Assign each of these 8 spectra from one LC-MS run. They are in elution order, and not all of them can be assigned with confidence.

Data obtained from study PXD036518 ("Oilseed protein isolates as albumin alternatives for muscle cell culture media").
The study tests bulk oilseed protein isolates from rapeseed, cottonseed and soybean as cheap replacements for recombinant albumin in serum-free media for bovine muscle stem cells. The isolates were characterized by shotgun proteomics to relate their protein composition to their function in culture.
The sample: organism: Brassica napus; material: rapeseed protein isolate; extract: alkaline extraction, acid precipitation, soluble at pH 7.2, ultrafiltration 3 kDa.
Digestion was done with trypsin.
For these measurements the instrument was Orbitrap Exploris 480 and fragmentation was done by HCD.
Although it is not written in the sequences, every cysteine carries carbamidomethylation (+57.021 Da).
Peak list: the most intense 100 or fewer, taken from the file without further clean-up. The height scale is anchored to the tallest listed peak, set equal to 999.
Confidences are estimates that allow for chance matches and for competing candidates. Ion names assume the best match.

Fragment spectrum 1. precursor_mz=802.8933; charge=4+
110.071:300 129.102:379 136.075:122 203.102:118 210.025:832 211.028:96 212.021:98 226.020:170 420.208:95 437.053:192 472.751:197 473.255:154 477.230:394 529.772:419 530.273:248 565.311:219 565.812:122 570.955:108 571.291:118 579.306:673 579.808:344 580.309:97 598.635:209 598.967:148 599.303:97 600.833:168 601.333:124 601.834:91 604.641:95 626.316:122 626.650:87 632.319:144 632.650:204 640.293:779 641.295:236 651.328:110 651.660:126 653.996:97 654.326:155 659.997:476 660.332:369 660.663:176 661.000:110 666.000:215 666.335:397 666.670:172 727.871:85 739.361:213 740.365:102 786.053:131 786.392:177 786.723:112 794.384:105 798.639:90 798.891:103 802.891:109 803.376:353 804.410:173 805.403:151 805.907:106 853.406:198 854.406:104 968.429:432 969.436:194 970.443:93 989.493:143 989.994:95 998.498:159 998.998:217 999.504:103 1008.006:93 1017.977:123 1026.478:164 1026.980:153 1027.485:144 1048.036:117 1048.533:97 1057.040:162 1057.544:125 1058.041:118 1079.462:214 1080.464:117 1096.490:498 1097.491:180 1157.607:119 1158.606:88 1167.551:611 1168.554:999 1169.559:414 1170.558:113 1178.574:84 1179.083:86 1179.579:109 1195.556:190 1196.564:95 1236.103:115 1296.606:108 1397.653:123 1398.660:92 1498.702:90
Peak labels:
y4 420.21
y5 +G 477.23
y6 +Y 640.29
y7 +V 739.36
y8 +N 853.41
y9 +D 968.43
y10 +Q 1096.49
y11 +V 1195.56
y12 +T 1296.61
y13 +T 1397.65
y14 +T 1498.70
y19^2+ 1026.48
b8^2+ 472.75
b9^2+ +N 529.77
b10 +V 1157.61
b10^2+ 579.31
b14^2+ 805.40
b15^3+ +T 570.96
b16^3+ +T 604.64
b19^2+ +TTV 1057.04
b21^2+ +QD 1178.57
b21^3+ 786.05
y1-18 129.10
y10-17 1079.46
b13-18^2+ 727.87
b18-18^2+ 998.50
b18-17^2+ 999.00
b19-18^2+ 1048.04
p-17^4+ 798.64
p^4+ 802.89
internal TT 203.10
immonium H 110.07
immonium Y 136.08
b8^2+ 13C 473.26
b9^2+ 13C 530.27
b15^3+ 13C 571.29
b10^2+ 13C 579.81
b10^2+ 13C2 580.31
y6 13C 641.30
y7 13C 740.37
b21^3+ 13C 786.39
b21^3+ 13C2 786.72
p-17^4+ 13C 798.89
b14^2+ 13C 805.91
y8 13C 854.41
y9 13C 969.44
y9 13C2 970.44
b18-17^2+ 13C 999.50
y19^2+ 13C 1026.98
y19^2+ 13C2 1027.49
b19-18^2+ 13C 1048.53
b19^2+ 13C 1057.54
b19^2+ 13C2 1058.04
y10-17 13C 1080.46
y10 13C 1097.49
b10 13C 1158.61
b21^2+ 13C 1179.08
b21^2+ 13C2 1179.58
y11 13C 1196.56
y13 13C 1398.66
Peptide: IGLKHEEHNVP(ox)TTHTTTTVQDNVYGGTDK
Confidence: 0.60
Also possible: IGLKHEEHNVPTTH(ox)TTTTVQDNVYGGTDK, probability 0.10; none of these, probability 0.30

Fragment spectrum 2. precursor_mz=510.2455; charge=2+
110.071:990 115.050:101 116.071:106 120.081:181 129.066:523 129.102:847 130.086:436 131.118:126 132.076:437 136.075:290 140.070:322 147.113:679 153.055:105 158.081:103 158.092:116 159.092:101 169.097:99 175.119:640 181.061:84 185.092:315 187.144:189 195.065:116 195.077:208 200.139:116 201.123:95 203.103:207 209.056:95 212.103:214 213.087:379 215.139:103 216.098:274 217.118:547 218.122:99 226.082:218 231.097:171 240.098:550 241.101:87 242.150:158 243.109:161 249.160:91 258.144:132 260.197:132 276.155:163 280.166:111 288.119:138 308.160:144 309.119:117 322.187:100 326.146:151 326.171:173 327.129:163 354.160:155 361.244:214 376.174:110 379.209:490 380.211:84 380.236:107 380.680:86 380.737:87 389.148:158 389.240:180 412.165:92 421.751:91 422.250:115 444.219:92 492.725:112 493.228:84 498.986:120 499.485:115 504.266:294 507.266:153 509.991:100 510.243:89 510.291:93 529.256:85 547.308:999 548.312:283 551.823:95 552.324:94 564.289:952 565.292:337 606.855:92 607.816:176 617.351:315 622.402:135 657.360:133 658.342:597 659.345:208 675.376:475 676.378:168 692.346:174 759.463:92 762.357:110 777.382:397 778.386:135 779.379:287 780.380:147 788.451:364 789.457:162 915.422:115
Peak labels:
y1 +K 147.11
y2 +E 276.16
y3 +L 389.24
y4 +N(deam) 504.27
y5 +I 617.35
y6 +C 777.38
b2 +NQ 243.11
y1-18 129.10
y1-17 130.09
y2-18 258.14
y6-17^2+ 380.68
y7-18^2+ 444.22
b2-17 226.08
p^2+ 510.24
y6 13C 778.39
Peptide: NQCIN(deam)LEK
Confidence: 0.90

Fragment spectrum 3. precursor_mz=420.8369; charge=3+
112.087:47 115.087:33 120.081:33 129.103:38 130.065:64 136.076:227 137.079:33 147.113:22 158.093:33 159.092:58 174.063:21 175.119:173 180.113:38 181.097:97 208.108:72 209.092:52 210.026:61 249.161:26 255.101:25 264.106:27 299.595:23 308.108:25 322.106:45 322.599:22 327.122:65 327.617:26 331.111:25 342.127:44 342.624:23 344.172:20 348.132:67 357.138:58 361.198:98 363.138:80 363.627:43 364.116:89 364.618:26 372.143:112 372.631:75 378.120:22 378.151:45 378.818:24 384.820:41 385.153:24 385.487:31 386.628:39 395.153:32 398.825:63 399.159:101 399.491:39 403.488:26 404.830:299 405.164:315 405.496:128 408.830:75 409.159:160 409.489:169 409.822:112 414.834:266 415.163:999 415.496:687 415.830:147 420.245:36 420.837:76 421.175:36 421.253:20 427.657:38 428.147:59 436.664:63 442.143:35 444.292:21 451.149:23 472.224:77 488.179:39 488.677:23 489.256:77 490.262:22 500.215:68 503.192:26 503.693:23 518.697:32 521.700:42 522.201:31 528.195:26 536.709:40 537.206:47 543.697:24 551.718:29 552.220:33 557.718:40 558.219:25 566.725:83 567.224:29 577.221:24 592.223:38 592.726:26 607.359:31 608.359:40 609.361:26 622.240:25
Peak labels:
y1 +R 175.12
y2 +W 361.20
y3 +Q 489.26
y5^2+ +SE(ca) 372.14
y6^2+ +E 436.66
y8^2+ +PY 566.73
y8^3+ 378.15
y1-17 158.09
y2-17 344.17
y5-18^2+ 363.14
y5-17^2+ 363.63
y6-18^2+ 427.66
y6-17^2+ 428.15
y8-18^2+ 557.72
b2-18 208.11
b2-17 209.09
b4-18 500.22
p-18^3+ 414.83
p-17^3+ 415.16
p^3+ 420.84
immonium R-17 112.09
immonium Y 136.08
immonium W 159.09
immonium Y 13C 137.08
p-17^3+ 13C 415.50
p-17^3+ 13C2 415.83
p^3+ 13C 421.18
y3 13C 490.26
y8-18^2+ 13C 558.22
y8^2+ 13C 567.22
Peptide: QPYESEQWR + a calcium ion in place of two protons (+37.947 Da) (site open)
Confidence: 0.90

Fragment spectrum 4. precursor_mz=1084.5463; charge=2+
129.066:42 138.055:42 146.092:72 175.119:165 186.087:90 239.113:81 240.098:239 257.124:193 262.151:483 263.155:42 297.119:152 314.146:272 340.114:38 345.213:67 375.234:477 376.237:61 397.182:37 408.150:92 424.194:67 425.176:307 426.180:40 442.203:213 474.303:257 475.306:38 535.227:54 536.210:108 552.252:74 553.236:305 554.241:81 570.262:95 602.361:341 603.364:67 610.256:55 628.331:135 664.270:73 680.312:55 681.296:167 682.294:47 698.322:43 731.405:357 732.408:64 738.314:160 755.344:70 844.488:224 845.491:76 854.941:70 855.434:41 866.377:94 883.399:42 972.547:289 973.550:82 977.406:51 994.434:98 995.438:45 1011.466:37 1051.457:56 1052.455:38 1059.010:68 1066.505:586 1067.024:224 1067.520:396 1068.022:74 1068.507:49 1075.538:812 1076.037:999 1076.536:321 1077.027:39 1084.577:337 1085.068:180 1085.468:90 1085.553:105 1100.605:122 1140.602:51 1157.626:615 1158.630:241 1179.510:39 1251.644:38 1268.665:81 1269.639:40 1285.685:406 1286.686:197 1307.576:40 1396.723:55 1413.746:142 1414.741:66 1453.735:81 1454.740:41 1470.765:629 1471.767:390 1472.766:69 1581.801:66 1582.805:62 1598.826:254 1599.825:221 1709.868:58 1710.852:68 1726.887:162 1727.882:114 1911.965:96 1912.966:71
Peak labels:
y1 +R 175.12
y2 +S 262.15
y3 +I 375.23
y4 +V 474.30
y5 +Q 602.36
y6 +Q(deam) 731.41
y7 +L 844.49
y8 +Q 972.55
y9 +Q 1100.61
y10 +G 1157.63
y11 +Q 1285.69
y12 +Q 1413.75
y13 +G 1470.77
y14 +Q 1598.83
y15 +Q 1726.89
y17 +GQ 1911.97
b2 +QQ 257.12
b3 +G 314.15
b4 +Q 442.20
b5 +Q 570.26
b6 +Q 698.32
b7 +G 755.34
b8 +Q 883.40
b9 +Q 1011.47
y10-17 1140.60
y11-17 1268.67
y12-17 1396.72
y13-17 1453.74
y14-17 1581.80
y15-17 1709.87
y15-18^2+ 854.94
b2-18 239.11
b2-17 240.10
b3-17 297.12
b4-18 424.19
b4-17 425.18
b5-18 552.25
b5-17 553.24
b6-18 680.31
b6-17 681.30
b7-17 738.31
b8-17 866.38
b9-17 994.43
b10-17 1051.46
b11-17 1179.51
b12-17 1307.58
p-18^2+ 1075.54
internal QG 186.09
y2 13C 263.16
y3 13C 376.24
b4-17 13C 426.18
y4 13C 475.31
b5-17 13C 554.24
y5 13C 603.36
b6-17 13C 682.29
y6 13C 732.41
y7 13C 845.49
y8 13C 973.55
b9-17 13C 995.44
b10-17 13C 1052.46
p-18^2+ 13C 1076.04
p-18^2+ 13C2 1076.54
y10 13C 1158.63
y11 13C 1286.69
y12 13C 1414.74
y13-17 13C 1454.74
y13 13C 1471.77
y13 13C2 1472.77
y14-17 13C 1582.81
y14 13C 1599.83
y15 13C 1727.88
y17 13C 1912.97
Peptide: QQGQQQGQQGQQLQ(deam)QVISR
Confidence: 0.98

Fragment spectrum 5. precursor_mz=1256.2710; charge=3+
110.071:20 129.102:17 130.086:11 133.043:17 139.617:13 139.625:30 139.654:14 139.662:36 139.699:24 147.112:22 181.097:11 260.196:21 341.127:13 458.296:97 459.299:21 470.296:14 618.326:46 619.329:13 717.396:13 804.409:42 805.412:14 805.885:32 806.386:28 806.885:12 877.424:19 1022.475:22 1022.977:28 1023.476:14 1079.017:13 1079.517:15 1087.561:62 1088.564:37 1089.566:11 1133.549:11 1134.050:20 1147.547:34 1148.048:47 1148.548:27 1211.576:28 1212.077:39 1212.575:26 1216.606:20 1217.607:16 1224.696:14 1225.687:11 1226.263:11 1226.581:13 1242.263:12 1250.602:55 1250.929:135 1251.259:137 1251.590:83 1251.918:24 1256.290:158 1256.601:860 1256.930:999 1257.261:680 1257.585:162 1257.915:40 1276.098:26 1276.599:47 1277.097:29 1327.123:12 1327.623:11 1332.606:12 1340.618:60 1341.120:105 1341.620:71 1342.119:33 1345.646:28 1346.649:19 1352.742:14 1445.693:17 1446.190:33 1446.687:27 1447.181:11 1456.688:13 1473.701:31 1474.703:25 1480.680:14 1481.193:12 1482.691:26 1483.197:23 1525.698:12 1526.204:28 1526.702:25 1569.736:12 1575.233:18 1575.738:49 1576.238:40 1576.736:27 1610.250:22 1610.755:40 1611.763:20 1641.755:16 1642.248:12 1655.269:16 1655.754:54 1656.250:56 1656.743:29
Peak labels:
y1 +K 147.11
y2 +L 260.20
y4 +PT 458.30
y5 +C 618.33
y6 +V 717.40
y7 +C 877.42
y9 +PL 1087.56
y10 +E 1216.61
y11 +E 1345.65
y12 +Q 1473.70
y13^2+ +H 805.89
b7 804.41
b12 1352.74
b17^2+ 1022.48
b18^2+ +L 1079.02
b19^2+ +H 1147.55
b20^2+ +Q 1211.58
b21^2+ +E 1276.10
b22^2+ +E 1340.62
b24^2+ +PL 1445.69
b25^2+ +C 1525.70
b26^2+ +V 1575.23
y1-18 129.10
y1-17 130.09
y12-17 1456.69
p-17^3+ 1250.60
immonium H 110.07
immonium C(cam) 133.04
y4 13C 459.30
y5 13C 619.33
b7 13C 805.41
y13^2+ 13C 806.39
y13^2+ 13C2 806.89
b17^2+ 13C 1022.98
b17^2+ 13C2 1023.48
b18^2+ 13C 1079.52
y9 13C 1088.56
y9 13C2 1089.57
b19^2+ 13C 1148.05
b19^2+ 13C2 1148.55
b20^2+ 13C 1212.08
b20^2+ 13C2 1212.58
y10 13C 1217.61
p-17^3+ 13C 1250.93
p-17^3+ 13C2 1251.26
p-17^3+ 13C3 1251.59
b21^2+ 13C 1276.60
b21^2+ 13C2 1277.10
b22^2+ 13C 1341.12
b22^2+ 13C2 1341.62
b22^2+ 13C3 1342.12
y11 13C 1346.65
b24^2+ 13C 1446.19
b24^2+ 13C2 1446.69
b24^2+ 13C3 1447.18
y12 13C 1474.70
b25^2+ 13C 1526.20
b25^2+ 13C2 1526.70
b26^2+ 13C 1575.74
b26^2+ 13C2 1576.24
b26^2+ 13C3 1576.74
Peptide: PQS(-h2o)PQQRPPLLQQCCNELHQEEPLCVCPTLK
Confidence: 0.85
Also possible: none of these, probability 0.15

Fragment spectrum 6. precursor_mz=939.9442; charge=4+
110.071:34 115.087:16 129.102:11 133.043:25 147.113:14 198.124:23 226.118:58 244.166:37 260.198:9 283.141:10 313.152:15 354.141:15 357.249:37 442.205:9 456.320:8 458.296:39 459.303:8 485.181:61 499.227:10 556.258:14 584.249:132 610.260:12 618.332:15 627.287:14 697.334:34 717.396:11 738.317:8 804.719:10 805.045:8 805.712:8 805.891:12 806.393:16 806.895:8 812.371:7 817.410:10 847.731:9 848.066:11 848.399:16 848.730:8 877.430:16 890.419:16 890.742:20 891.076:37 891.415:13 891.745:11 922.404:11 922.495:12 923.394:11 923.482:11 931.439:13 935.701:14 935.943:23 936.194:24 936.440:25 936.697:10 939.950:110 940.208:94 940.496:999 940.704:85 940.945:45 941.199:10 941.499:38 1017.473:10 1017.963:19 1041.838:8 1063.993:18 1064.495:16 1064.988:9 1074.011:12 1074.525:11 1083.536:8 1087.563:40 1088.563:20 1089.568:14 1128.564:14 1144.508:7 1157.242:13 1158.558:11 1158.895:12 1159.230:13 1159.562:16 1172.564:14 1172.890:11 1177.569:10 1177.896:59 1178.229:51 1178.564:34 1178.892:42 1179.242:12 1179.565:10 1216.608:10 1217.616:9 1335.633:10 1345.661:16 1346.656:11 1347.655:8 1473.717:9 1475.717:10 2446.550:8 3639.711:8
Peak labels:
y1 +K 147.11
y2 +L 260.20
y4 +PT 458.30
y5 +C 618.33
y6 +V 717.40
y7 +C 877.43
y9 +PL 1087.56
y10 +E 1216.61
y11 +E 1345.66
y12 +Q 1473.72
y13^2+ +H 805.89
y18^2+ 1144.51
y29^3+ 1177.90
b2 +PQ 226.12
b3 +G 283.14
b17^2+ 1017.47
b18^2+ +L 1074.01
b20^3+ +HQ 804.72
b21^3+ +E 847.73
b22^2+ +E 1335.63
y1-18 129.10
b14-18^2+ 806.39
a2 198.12
p-17^4+ 935.70
p^4+ 939.95
immonium H 110.07
immonium C(cam) 133.04
y4 13C 459.30
b14-18^2+ 13C 806.90
b21^3+ 13C 848.07
b21^3+ 13C2 848.40
b21^3+ 13C3 848.73
p^4+ 13C 940.21
y9 13C 1088.56
y9 13C2 1089.57
y29^3+ 13C 1178.23
y29^3+ 13C2 1178.56
y29^3+ 13C3 1178.89
y10 13C 1217.62
y11 13C 1346.66
y11 13C2 1347.66
Peptide: PQGPQQRPPLLQQ(deam)CCN(deam)ELHQEEPLCVCPTLK
Confidence: 0.30
Also possible: PQGPQQRPPLLQ(deam)QCCN(deam)ELHQEEPLCVCPTLK, probability 0.25; PQGPQ(deam)QRPPLLQQCCN(deam)ELHQEEPLCVCPTLK, probability 0.10; PQGPQQ(deam)RPPLLQQCCN(deam)ELHQEEPLCVCPTLK, probability 0.10; none of these, probability 0.25

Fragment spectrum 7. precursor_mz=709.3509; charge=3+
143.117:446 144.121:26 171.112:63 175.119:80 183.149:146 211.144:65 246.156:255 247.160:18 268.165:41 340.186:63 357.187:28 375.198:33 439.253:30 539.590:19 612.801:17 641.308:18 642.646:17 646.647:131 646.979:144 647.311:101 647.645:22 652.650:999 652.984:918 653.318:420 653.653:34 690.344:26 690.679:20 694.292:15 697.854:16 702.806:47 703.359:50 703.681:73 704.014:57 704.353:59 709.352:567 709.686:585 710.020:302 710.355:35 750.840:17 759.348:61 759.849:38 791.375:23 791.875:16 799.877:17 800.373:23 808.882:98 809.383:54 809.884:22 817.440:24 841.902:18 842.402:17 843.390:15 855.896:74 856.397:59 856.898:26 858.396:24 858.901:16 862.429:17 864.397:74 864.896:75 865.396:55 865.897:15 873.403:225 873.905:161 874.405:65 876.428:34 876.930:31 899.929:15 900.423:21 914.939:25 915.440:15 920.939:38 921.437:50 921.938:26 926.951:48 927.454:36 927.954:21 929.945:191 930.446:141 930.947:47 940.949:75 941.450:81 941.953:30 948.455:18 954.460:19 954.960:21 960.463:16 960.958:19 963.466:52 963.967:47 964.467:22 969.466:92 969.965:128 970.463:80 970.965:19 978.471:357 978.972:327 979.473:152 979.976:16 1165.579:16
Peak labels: none made
Peptide: unidentified

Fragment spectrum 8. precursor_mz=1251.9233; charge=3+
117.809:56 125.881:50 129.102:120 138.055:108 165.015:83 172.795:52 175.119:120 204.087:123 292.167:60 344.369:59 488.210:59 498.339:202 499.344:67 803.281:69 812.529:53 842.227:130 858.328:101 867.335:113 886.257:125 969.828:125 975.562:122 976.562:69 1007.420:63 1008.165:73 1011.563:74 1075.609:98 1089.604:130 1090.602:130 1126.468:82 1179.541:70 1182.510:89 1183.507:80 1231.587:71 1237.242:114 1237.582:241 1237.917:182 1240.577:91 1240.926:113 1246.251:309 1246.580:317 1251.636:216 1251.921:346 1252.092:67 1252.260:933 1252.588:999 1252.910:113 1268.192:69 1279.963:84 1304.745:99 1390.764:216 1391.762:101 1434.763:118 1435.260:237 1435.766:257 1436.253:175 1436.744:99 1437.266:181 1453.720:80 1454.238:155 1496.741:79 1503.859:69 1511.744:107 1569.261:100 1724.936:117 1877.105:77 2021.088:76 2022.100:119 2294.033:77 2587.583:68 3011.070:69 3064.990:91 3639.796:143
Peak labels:
y1 +R 175.12
y4 +PIL 498.34
y8 975.56
y9 +N 1089.60
y12 +STL 1390.76
y13 +I 1503.86
y18 2021.09
y26^2+ 1434.76
b7 886.26
b15^2+ 867.34
b21^2+ 1182.51
b15-18^2+ 858.33
p-17^3+ 1246.25
p^3+ 1251.92
y4 13C 499.34
y8 13C 976.56
y9 13C 1090.60
p-17^3+ 13C 1246.58
p^3+ 13C 1252.26
p^3+ 13C2 1252.59
y12 13C 1391.76
y26^2+ 13C 1435.26
y26^2+ 13C2 1435.77
y18 13C 2022.10
Peptide: CTENLDDPSSADVYKPSLGYISTLNSYNLPILR plus a calcium ion in place of two protons (+37.947 Da), site not determined
Confidence: 0.40
Also possible: none of these, probability 0.60